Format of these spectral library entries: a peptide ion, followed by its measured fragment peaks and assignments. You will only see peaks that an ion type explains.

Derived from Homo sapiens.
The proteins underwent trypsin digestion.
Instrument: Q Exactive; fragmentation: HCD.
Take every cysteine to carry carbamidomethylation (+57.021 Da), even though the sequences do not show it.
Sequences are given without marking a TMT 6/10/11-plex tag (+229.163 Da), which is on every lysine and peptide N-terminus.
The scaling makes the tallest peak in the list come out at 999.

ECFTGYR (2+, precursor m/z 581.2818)
112.087 88 imm R-NH3
120.081 165 imm F
133.043 178 imm C(cam)
136.076 588 imm Y
158.093 304 y1-NH3
175.119 999 y1
230.171 537 intact tag
321.156 170 y2-NH3
331.219 125 a1
359.214 230 b1
378.178 113 y3-NH3
395.205 80 y3
409.155 82 internal CFT
491.250 87 a2
496.252 95 y4
519.245 396 b2
572.278 104 prec-H2O 2+
638.319 200 a3
643.321 130 y5
666.315 438 b3
739.368 113 a4
767.363 290 b4
803.353 355 y6
806.373 99 b5-H2O
824.385 549 b5
Chance of being right: 99%

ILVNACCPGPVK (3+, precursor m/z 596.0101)
133.043 799 imm C(cam)
155.081 235 internal PG
158.092 46 internal NA-CO
169.134 161 internal PV-CO
186.087 69 internal NA
197.129 82 internal PV
230.170 578 intact tag
286.702 348 y3 2+
315.112 87 internal CPG
315.260 132 a1
343.255 369 b1
351.203 45 internal PGPV
363.740 189 y5 2+
376.276 999 y1
428.344 47 a2
456.339 898 b2
475.345 320 y2
527.413 71 a3
555.408 809 b3
572.398 735 y3
629.420 713 y4
641.457 45 a4
669.452 943 b4
712.493 109 a5
726.473 977 y5
740.489 478 b5
872.525 120 a6
900.521 178 b6
1032.555 107 a7
1060.546 43 b7
1061.554 57 b7 iso1
Chance of being right: 99%

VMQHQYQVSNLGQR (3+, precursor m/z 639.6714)
101.071 182 imm Q
104.053 75 imm M
110.071 703 imm H
136.076 90 imm Y
175.119 205 y1
230.170 237 intact tag
264.134 46 internal QY-CO
266.125 90 internal QH
286.151 56 y2-NH3
292.129 85 internal QY
301.244 55 a1
329.239 204 b1
343.173 62 y3-NH3
360.199 82 y3
363.203 249 b4 2+
418.719 50 b5-NH3 2+
427.232 415 b5 2+
460.280 394 b2
473.284 81 y4
508.764 107 b6 2+
509.265 132 b6 2+ iso1
560.344 165 a3
572.794 52 b7 2+
587.328 84 y5
588.339 999 b3
674.359 372 y6
697.404 151 a4
725.398 296 b4
773.428 275 y7
853.456 53 b5
884.461 90 y8-NH3
901.487 234 y8
1064.550 263 y9
1065.553 319 y9 iso1
1175.585 72 y10-NH3
1176.586 74 y10-NH3 iso1
1192.613 49 y10
Chance of being right: 99%

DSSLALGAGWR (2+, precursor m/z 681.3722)
158.092 253 y1-NH3
159.092 392 imm W
175.119 999 y1
230.170 863 intact tag
344.172 175 y2-NH3
345.197 214 b1
401.193 107 y3-NH3
519.261 171 b3
632.346 233 b4
672.368 123 prec-H2O 2+
703.384 550 b5
730.401 148 y7
816.467 181 b6
873.490 244 b7
930.520 116 y9
944.524 155 b8
1001.550 230 b9
1017.549 406 y10
Chance of being right: 99%

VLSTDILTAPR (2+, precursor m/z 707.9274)
158.092 107 y1-NH3
175.119 315 y1
230.170 977 intact tag
255.145 535 y2-NH3
272.172 195 y2
301.244 417 a1
326.182 127 y3-NH3
329.239 569 b1
343.209 139 y3
417.198 127 internal LSTD
442.324 216 b2
444.256 96 y4
529.354 107 b3
557.341 108 y5
670.426 753 y6
745.432 999 b5
858.515 449 b6
886.503 83 y8
971.602 225 b7
973.532 349 y9
1054.637 87 b8-H2O
1072.651 106 b8
1086.617 613 y10
1125.676 77 b9-H2O
Chance of being right: 99%